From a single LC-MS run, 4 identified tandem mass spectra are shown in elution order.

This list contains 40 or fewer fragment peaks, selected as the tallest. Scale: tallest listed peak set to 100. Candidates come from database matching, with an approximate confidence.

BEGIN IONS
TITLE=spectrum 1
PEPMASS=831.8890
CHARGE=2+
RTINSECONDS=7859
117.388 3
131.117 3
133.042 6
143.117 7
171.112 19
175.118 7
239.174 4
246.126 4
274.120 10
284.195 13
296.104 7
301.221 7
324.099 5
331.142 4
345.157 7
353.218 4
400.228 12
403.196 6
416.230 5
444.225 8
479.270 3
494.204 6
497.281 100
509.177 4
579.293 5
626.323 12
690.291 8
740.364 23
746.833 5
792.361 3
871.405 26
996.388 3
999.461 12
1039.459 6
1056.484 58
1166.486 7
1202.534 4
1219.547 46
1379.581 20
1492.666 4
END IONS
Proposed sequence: VALC(+57.02)YGQMNEPPGAR, 99%
PTMs: carbamidomethylation on C4
Elemental formula: C70H111N21O22S2
Theoretical neutral mass: 1661.7654 Da
Error: -1.2 ppm
Ion assignments:
Imm-C(cam): 133.04
a(2): 143.12
b(2): 171.11
y(1): 175.12
int. LC(+57.02)-CO: 246.13
int. LC(+57.02): 274.12
b(3): 284.20
int. C(+57.02)Y-CO: 296.10
int. C(+57.02)Y: 324.10
int. ALC(+57.02): 345.16
y(4): 400.23
a(4): 416.23
b(4): 444.23
int. LC(+57.02)YG: 494.20
y(5): 497.28
int. C(+57.02)YGQ: 509.18
y(6): 626.32
y(12)^2: 690.29
y(7): 740.36
y(13)^2: 746.83
b(7): 792.36
y(8): 871.41
y(9): 999.46
y(10)-NH3: 1039.46
y(10): 1056.48
b(10): 1166.49
y(11): 1219.55
y(12): 1379.58
y(13): 1492.67

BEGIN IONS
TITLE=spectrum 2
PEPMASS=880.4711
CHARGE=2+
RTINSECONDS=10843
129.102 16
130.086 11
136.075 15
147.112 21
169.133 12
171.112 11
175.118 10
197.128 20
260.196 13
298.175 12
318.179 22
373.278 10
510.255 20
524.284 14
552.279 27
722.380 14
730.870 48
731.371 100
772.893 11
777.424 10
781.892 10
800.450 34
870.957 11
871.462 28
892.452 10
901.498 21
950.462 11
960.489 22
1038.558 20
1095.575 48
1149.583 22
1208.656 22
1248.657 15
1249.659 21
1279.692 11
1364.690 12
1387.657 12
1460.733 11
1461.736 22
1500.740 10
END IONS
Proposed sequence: GLFYAIGHTPNTDLLK, 99%
PTMs: none
Elemental formula: C82H126N20O23
Theoretical neutral mass: 1758.9305 Da
Error: -1.6 ppm
Ion assignments:
y(1)-H2O: 129.10
y(1)-NH3: 130.09
Imm-Y: 136.08
y(1): 147.11
b(2): 171.11
y(2): 260.20
b(3): 318.18
y(3): 373.28
a(5): 524.28
b(5): 552.28
b(7): 722.38
y(7): 800.45
prec-H2O^2: 871.46
y(8): 901.50
b(9): 960.49
y(9): 1038.56
y(10): 1095.58
y(11): 1208.66
y(12): 1279.69
b(13): 1387.66
b(14): 1500.74
Likely co-fragmented peptide: VPTPNVSAVDLTFGPSR (2+, m/z 878.96): y(1) 175.12, b(2) 197.13, b(3) 298.18, y(7) 777.42, y(8) 892.45, y(11) 1149.58, y(12) 1248.66

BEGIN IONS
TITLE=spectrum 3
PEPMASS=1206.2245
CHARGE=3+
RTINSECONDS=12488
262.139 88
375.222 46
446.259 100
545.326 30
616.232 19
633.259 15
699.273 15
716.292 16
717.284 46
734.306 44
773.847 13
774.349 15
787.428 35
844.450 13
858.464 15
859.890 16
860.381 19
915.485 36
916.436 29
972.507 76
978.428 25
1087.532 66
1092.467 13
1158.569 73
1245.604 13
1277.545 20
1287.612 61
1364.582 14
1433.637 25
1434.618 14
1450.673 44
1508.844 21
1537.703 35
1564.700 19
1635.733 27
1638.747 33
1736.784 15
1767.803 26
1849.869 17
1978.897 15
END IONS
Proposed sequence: AGNFGGETPFGGGGASSLATLETSYEADGGANQVAIDK, 99%
PTMs: none
Elemental formula: C154H234N42O59
Theoretical neutral mass: 3615.6601 Da
Error: -2.3 ppm
Ion assignments:
y(2): 262.14
y(3): 375.22
y(4): 446.26
y(5): 545.33
b(7)-NH3: 616.23
b(7): 633.26
b(8)-H2O: 716.29
b(8)-NH3: 717.28
b(8): 734.31
y(7): 787.43
y(8): 858.46
y(9): 915.49
y(10): 972.51
b(10): 978.43
y(11): 1087.53
b(12): 1092.47
y(12): 1158.57
b(15): 1277.55
y(13): 1287.61
b(16): 1364.58
y(14)-NH3: 1433.64
y(14): 1450.67
y(15): 1537.70
b(18): 1564.70
b(19): 1635.73
y(16): 1638.75
b(20): 1736.78
y(17): 1767.80
b(21): 1849.87
b(22): 1978.90

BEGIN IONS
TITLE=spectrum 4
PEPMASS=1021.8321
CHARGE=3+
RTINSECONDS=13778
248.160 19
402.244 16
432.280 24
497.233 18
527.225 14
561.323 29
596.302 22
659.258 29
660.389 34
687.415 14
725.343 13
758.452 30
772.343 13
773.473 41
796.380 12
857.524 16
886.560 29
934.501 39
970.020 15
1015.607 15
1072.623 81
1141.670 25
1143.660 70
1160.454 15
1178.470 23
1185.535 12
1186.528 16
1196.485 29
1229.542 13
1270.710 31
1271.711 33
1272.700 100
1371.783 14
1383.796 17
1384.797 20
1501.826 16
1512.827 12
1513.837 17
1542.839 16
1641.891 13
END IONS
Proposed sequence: GMSTSVGDEGGFAPDLGNVEAGEILVEAITK, 90%
PTMs: none
Elemental formula: C131H211N33O49S
Theoretical neutral mass: 3062.4754 Da
Error: -0.3 ppm
Ion assignments:
y(2): 248.16
y(4): 432.28
int. PDLGN: 497.23
y(5): 561.32
int. PDLGNV: 596.30
y(6): 660.39
y(7): 773.47
y(8): 886.56
y(18)^2: 934.50
y(19)^2: 970.02
y(9): 1015.61
y(10): 1072.62
y(11): 1143.66
b(13)-H2O: 1178.47
b(13): 1196.49
y(12): 1272.70
y(15): 1542.84

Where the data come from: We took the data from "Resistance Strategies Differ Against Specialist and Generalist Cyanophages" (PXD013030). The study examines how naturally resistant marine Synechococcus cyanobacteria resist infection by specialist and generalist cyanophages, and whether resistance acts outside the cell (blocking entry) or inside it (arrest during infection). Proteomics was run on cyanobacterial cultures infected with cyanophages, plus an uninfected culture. Sample details: organism: Synechococcus; treatment: cyanophage infection. Protease used: trypsin. Instrument and fragmentation method: Q Exactive, HCD.